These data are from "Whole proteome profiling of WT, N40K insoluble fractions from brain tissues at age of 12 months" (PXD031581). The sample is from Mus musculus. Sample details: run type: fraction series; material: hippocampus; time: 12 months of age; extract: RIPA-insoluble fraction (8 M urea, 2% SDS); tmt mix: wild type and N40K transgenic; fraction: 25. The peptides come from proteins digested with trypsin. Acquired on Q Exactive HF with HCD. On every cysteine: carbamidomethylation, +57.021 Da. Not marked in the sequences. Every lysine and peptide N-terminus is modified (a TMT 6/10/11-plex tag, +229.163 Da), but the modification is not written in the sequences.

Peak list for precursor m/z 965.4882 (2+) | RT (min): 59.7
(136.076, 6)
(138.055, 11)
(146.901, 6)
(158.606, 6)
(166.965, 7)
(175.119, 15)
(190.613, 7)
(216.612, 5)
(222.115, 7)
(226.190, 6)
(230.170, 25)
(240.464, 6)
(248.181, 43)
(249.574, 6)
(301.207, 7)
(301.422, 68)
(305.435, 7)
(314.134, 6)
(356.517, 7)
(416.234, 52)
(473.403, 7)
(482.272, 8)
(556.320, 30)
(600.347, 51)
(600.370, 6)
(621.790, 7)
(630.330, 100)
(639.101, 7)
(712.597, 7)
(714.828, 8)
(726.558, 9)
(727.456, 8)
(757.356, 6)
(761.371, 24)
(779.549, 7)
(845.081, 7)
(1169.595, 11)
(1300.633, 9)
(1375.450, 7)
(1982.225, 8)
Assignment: ADVDMPPYPDTPVQR
Confidence: 0.90
Competing matches: none close
PTMs: only the fixed ones
Molecular formula: C82[13C]4H133N20[15N]O27S
Calculated mass: 1928.9505 Da
Error: +5.9 ppm
Matched intensity: 50%
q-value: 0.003
Protein: Tudor domain-containing protein 7 (Tdrd7, Q8K1H1)
Location: 154-168
Annotated peaks: 136.076 (immonium Y), 175.119 (y1), 230.170 (whole tag), 301.207 (b1), 314.134 (int. PDT), 416.234 (b2), 482.272 (y4-NH3), 600.347 (y5), 630.330 (b4), 761.371 (b5), 1169.595 (y10), 1300.633 (y11)